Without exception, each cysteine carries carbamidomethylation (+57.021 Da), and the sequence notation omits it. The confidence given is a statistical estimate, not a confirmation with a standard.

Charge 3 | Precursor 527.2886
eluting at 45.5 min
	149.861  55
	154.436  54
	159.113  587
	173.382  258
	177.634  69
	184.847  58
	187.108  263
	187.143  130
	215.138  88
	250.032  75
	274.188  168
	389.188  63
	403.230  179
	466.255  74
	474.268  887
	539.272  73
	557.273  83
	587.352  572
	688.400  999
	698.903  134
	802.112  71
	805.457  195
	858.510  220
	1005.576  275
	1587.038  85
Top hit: SVMASVFGITLAEVR, 99%
Theoretical neutral mass: 1578.8440 Da
Cleavages seen: 9 of 14
Protein match: Hydrolase (FEAC_13250, A0A0D8FVL9)
Protein positions: 327-341
Taxon: Ferrimicrobium acidiphilum
Observed mass: 1578.844 Da
Stretches of unproven order: S1-V2, M3-A4, S5-V6, G8-I9, V14-R15
Annotation:
| m/z | ion |
|---|---|
| 159.11 | a2 |
| 187.11 | b2 |
| 187.14 | internal IT-CO |
| 215.14 | internal IT |
| 274.19 | y2 |
| 389.19 | b4 |
| 403.23 | y3 |
| 474.27 | y4 |
| 557.27 | b6-H2O |
| 587.35 | y5 |
| 688.40 | y6 |
| 858.51 | y8 |
| 1005.58 | y9 |

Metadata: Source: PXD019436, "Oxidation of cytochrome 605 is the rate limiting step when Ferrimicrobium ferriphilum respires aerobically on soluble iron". Species of origin: Ferrimicrobium acidiphilum DSM 19497. Digestion protease: trypsin. For these measurements the instrument was Orbitrap Fusion and fragmentation was done by HCD.